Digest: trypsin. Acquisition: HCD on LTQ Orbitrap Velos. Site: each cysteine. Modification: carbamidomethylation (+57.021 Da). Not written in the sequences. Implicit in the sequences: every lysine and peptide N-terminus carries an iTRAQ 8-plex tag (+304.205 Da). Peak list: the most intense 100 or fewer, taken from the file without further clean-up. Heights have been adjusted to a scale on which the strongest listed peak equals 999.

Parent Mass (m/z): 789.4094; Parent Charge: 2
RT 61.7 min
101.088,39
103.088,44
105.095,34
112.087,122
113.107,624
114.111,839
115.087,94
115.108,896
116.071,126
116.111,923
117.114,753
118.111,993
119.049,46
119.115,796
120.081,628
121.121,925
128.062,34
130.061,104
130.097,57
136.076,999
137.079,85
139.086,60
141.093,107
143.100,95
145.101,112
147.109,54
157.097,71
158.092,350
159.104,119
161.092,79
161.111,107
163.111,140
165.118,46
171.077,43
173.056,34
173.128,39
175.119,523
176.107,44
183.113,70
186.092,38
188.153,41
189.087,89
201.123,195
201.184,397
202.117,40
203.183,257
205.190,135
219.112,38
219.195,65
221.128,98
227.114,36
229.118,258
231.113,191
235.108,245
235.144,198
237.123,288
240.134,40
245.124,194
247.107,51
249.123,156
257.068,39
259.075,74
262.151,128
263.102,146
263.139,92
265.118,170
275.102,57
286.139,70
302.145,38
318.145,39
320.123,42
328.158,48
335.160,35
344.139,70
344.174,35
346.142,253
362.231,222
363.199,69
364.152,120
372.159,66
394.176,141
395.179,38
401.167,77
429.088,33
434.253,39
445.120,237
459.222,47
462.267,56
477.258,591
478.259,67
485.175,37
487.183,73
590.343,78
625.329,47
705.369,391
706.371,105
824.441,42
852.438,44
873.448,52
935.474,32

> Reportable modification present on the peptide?
No, none to report.

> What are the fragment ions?
175.119	y1
262.151	y2
363.199	y3
462.267	y4
625.329	y5
873.448	y7
362.231	b1
477.258	b2
590.343	b3
705.369	b4
852.438	b5
158.092	y1-NH3
245.124	y2-NH3
935.474	b6-H2O
824.441	a5
344.139	int(DLD)
346.142	int(DFT-H2O)
364.152	int(DFT)
112.087	imm(R-NH3)
136.076	imm(Y)
113.107	reporter ion
114.111	reporter ion
115.108	reporter ion
116.111	reporter ion
117.114	reporter ion
118.111	reporter ion
119.115	reporter ion
121.121	reporter ion
137.079	imm(Y)+i
478.259	b2+i
706.371	b4+i

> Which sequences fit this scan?
GDLDFTYVTSR
P(correct): 99%